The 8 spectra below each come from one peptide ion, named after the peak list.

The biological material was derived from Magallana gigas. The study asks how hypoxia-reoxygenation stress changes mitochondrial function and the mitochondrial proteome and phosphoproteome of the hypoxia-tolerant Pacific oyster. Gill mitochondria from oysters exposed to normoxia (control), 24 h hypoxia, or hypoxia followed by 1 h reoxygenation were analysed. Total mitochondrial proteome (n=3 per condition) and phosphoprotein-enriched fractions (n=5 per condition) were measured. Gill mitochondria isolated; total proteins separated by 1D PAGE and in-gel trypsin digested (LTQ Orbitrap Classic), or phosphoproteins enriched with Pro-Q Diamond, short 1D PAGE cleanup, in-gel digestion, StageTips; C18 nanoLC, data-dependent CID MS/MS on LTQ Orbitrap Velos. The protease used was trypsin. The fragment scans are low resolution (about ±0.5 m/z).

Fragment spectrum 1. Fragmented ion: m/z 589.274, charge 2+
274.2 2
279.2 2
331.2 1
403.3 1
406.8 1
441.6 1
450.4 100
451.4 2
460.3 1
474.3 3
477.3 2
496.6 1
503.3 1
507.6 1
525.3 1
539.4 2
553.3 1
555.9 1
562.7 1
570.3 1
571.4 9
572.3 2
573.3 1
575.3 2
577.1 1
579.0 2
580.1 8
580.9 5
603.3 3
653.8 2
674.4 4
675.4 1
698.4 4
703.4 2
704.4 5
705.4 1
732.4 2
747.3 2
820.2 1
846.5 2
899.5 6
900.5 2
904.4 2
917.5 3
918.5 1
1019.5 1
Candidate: YDPQAEAEVR
Confidence in the match: 90%
Close rivals: none in contention
Mods: none | Chemical formula: C50H76N14O19 | Explained intensity: 63%
Ion assignments:
* 450.4 = y_8^2+
* 474.3 = y_4
* 575.3 = b_5
* 603.3 = y_5
* 674.4 = y_6
* 675.4 = y_6 isotope
* 704.4 = b_6
* 705.4 = b_6 isotope
* 899.5 = y_8
* 900.5 = y_8 isotope

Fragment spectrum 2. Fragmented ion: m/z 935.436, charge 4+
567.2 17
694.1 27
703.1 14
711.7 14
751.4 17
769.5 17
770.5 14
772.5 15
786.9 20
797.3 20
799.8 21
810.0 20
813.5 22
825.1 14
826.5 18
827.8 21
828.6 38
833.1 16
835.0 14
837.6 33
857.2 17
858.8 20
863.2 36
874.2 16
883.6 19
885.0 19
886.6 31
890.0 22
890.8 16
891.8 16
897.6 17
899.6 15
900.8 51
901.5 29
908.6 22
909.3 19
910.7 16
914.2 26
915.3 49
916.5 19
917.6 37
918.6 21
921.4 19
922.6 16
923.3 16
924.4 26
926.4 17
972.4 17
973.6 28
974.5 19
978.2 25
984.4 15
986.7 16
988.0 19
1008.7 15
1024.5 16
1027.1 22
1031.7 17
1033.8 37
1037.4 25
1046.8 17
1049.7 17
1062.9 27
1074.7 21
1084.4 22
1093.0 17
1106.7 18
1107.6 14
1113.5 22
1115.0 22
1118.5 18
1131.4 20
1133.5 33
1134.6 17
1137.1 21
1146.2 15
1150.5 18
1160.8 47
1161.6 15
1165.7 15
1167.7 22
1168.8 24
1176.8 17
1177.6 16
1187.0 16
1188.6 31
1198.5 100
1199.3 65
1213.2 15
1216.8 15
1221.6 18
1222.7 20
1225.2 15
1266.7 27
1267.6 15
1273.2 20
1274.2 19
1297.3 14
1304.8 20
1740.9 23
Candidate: GDLGTSYHGWQAIDATPQELSGGTYC(cam)C(cam)GPASVAAIK
Confidence in the match: 90%
Close rivals: none in contention
Mods: carbamidomethylation on C26 and carbamidomethylation on C27 | Chemical formula: C161H244N44O55S2 | Explained intensity: 12%
Ion assignments:
* 694.1 = b_13^2+ or b_7
* 751.4 = b_14^2+
* 786.9 = b_15^2+
* 813.5 = y_9
* 837.6 = b_16^2+
* 973.6 = y_10
* 974.5 = y_10 isotope
* 1033.8 = y_20^2+
* 1084.4 = y_21^2+
* 1133.5 = y_11
* 1134.6 = y_11 isotope

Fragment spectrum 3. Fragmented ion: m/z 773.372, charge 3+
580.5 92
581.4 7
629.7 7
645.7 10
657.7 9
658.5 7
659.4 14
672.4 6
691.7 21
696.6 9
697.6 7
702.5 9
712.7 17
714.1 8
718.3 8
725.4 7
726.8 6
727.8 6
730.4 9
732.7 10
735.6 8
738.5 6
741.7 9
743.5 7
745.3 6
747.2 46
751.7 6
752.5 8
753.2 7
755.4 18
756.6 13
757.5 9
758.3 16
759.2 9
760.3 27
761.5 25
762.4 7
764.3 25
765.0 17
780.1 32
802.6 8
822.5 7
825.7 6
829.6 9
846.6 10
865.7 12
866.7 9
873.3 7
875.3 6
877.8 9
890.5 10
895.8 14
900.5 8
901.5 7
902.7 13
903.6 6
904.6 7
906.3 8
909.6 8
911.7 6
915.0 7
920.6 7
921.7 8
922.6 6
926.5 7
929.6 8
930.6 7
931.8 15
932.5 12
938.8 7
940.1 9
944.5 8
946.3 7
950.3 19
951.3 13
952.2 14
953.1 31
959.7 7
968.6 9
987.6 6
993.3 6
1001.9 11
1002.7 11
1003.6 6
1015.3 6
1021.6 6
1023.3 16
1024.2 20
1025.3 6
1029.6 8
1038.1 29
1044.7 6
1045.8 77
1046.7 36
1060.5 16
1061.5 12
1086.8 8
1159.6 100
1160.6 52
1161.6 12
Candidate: NC(cam)IC(cam)LVDGQVPC(cam)PAFETLPK
Confidence in the match: 90%
Close rivals: none in contention
Mods: carbamidomethylation on C2, carbamidomethylation on C4 and carbamidomethylation on C12 | Chemical formula: C100H160N26O31S3 | Explained intensity: 25%
Ion assignments:
* 580.5 = y_10^2+ or b_10^2+
* 760.3 = b_6
* 780.1 = y_14^2+
* 829.6 = y_15^2+
* 875.3 = b_7
* 902.7 = y_8
* 903.6 = y_8 isotope
* 932.5 = b_8
* 1038.1 = b_18^2+
* 1060.5 = b_9
* 1061.5 = b_9 isotope
* 1159.6 = y_10 or b_10

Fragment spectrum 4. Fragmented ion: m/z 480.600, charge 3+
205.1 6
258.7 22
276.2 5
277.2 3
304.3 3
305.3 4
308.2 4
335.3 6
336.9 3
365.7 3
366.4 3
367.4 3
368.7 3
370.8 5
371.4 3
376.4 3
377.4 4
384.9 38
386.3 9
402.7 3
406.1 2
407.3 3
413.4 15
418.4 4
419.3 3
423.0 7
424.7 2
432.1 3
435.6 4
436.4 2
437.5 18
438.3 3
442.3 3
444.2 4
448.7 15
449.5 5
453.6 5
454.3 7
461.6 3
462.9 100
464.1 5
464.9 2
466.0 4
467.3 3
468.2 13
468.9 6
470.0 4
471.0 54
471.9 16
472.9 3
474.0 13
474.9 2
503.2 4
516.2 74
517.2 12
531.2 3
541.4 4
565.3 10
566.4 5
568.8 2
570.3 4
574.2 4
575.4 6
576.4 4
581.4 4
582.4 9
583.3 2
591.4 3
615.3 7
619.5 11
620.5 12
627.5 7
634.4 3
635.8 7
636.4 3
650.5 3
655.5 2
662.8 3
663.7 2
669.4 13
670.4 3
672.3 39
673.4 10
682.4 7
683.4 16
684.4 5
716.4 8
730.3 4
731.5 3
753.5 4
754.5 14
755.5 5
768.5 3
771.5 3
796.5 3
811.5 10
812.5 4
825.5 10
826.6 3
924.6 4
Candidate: VKDVQVVGVPDER
Confidence in the match: 99%
Close rivals: none in contention
Mods: none | Chemical formula: C62H106N18O21 | Explained intensity: 47%
Ion assignments:
* 258.7 = y_4^2+
* 304.3 = y_2
* 384.9 = b_7^2+
* 386.3 = y_7^2+
* 413.4 = b_8^2+
* 442.3 = b_4
* 462.9 = b_9^2+
* 516.2 = y_4
* 517.2 = y_4 isotope
* 570.3 = b_5
* 615.3 = y_5
* 669.4 = b_6
* 670.4 = b_6 isotope
* 672.3 = y_6
* 673.4 = y_6 isotope
* 754.5 = y_7-17
* 755.5 = y_7-17 isotope
* 768.5 = b_7
* 771.5 = y_7
* 825.5 = b_8
* 826.6 = b_8 isotope
* 924.6 = b_9

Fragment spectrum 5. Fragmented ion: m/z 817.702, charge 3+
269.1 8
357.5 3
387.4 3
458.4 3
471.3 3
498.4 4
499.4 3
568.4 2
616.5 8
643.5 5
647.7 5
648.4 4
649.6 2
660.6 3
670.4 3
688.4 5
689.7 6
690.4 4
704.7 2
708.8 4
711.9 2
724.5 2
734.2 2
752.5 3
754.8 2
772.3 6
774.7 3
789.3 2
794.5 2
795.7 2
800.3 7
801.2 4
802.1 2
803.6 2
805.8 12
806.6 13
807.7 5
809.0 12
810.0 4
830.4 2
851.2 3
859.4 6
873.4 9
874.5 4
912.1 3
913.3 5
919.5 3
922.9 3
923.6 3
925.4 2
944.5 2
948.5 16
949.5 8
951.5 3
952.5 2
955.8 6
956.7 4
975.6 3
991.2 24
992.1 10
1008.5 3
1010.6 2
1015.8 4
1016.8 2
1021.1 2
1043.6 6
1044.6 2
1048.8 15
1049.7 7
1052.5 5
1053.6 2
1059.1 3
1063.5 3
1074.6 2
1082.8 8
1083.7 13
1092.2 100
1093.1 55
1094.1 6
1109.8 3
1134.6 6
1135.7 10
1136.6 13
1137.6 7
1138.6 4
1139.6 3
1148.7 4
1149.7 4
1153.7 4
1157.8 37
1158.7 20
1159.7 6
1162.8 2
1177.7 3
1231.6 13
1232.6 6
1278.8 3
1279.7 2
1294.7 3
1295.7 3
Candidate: HMSDASSNIVDLEESERESTSK
Confidence in the match: 99%
Close rivals: none in contention
Mods: none | Chemical formula: C97H159N29O43S | Explained intensity: 29%
Ion assignments:
* 269.1 = b_2
* 471.3 = b_4
* 830.4 = b_8
* 991.2 = y_18^2+
* 1048.8 = y_19^2+
* 1052.5 = y_9
* 1053.6 = y_9 isotope
* 1092.2 = y_20^2+
* 1157.8 = y_21^2+
* 1294.7 = y_11
* 1295.7 = y_11 isotope

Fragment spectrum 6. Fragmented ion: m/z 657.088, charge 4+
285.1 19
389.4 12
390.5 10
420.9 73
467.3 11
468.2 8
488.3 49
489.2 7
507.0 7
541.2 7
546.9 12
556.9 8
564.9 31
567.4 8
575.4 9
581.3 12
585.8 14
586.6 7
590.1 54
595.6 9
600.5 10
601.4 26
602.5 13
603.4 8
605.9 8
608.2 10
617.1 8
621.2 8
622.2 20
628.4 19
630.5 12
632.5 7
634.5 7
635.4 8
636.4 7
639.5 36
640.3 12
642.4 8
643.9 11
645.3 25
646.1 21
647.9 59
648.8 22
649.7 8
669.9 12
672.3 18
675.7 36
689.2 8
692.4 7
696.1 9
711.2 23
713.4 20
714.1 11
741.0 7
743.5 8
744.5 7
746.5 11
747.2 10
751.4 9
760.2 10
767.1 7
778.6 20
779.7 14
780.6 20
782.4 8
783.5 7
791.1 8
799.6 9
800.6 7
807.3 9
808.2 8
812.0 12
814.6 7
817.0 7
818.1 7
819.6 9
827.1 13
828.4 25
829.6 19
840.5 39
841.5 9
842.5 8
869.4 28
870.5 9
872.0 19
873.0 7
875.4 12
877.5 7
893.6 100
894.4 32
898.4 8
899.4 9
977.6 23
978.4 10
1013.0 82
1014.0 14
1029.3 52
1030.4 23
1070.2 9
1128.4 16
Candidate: SASEPTHLKDTASTETEPAAIVTLR
Confidence in the match: 99%
Close rivals: none in contention
Mods: none | Chemical formula: C111H185N31O42 | Explained intensity: 36%
Ion assignments:
* 389.4 = y_3
* 420.9 = y_8^2+
* 488.3 = y_4
* 489.2 = y_4 isotope
* 600.5 = y_11^2+
* 601.4 = y_5
* 602.5 = y_5 isotope
* 639.5 = y_18^3+
* 672.3 = y_6
* 675.7 = b_20^3+
* 692.4 = b_7-18
* 714.1 = b_14^2+
* 743.5 = y_7
* 778.6 = b_15^2+
* 780.6 = y_15^2+
* 840.5 = y_8
* 841.5 = y_8 isotope
* 893.6 = b_17^2+
* 977.6 = b_19^2+
* 1013.0 = b_20^2+

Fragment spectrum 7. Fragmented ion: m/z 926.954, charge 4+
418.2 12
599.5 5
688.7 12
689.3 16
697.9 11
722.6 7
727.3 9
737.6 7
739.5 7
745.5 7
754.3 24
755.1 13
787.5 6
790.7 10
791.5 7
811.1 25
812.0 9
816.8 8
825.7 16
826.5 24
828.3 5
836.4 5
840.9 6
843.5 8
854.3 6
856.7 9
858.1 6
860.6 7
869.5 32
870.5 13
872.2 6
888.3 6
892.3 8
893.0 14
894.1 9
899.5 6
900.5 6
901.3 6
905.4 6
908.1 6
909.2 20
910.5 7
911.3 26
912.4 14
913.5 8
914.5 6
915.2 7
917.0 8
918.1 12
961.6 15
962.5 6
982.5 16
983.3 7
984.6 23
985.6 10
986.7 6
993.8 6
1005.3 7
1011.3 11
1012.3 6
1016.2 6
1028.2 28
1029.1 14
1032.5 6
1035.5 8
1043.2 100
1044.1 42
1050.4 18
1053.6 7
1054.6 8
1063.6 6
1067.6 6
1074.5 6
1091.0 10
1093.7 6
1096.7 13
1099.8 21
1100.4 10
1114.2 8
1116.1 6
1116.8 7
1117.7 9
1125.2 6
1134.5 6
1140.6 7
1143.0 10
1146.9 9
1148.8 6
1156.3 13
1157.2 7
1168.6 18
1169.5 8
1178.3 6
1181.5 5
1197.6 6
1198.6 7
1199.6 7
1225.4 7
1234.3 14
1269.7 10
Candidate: SYGWSYVLGWVGMILAALSATFYSVAGC(cam)YIGGER
Confidence in the match: 90%
Close rivals: none in contention
Mods: carbamidomethylation on C28 | Chemical formula: C173H250N40O47S2 | Explained intensity: 22%
Ion assignments:
* 418.2 = y_4
* 790.7 = y_14^2+
* 836.4 = y_7-18
* 843.5 = b_7
* 854.3 = y_7
* 869.5 = y_16^2+
* 911.3 = y_8
* 912.4 = y_8 isotope
* 961.6 = y_18^2+
* 982.5 = y_9
* 983.3 = y_9 isotope
* 984.6 = b_18^2+
* 1028.2 = b_19^2+
* 1053.6 = y_20^2+
* 1168.6 = y_11
* 1169.5 = y_11 isotope
* 1199.6 = b_10

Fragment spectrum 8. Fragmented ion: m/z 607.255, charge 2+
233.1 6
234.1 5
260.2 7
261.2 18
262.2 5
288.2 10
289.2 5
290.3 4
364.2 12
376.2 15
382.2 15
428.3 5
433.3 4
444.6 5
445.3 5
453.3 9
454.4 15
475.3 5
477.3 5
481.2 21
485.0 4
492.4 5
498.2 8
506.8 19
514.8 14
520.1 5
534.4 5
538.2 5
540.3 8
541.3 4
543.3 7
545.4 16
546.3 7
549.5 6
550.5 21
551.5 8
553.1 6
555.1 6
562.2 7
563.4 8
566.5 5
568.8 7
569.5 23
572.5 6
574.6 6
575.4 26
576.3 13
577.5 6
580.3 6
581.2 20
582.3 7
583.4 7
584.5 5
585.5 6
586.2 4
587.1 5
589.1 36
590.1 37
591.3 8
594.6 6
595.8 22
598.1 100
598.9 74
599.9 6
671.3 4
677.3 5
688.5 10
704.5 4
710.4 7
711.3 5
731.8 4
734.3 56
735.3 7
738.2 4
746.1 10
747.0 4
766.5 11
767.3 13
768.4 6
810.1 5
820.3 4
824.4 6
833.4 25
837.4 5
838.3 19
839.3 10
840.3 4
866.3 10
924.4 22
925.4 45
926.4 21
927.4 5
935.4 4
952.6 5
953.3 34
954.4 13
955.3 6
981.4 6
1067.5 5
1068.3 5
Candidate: M(ox)LSC(cam)C(cam)AVDNK
Confidence in the match: 99%
Close rivals: none in contention
Mods: oxidation on M1, carbamidomethylation on C4 and carbamidomethylation on C5 | Chemical formula: C46H80N14O18S3 | Explained intensity: 24%
Ion assignments:
* 233.1 = a_2
* 261.2 = y_2 or b_2
* 376.2 = y_3
* 475.3 = y_4
* 598.1 = p-18^2+
* 820.3 = b_7-18
* 838.3 = b_7
* 839.3 = b_7 isotope
* 866.3 = y_7
* 925.4 = a_8
* 953.3 = y_8
* 954.4 = y_8 isotope
* 1067.5 = b_9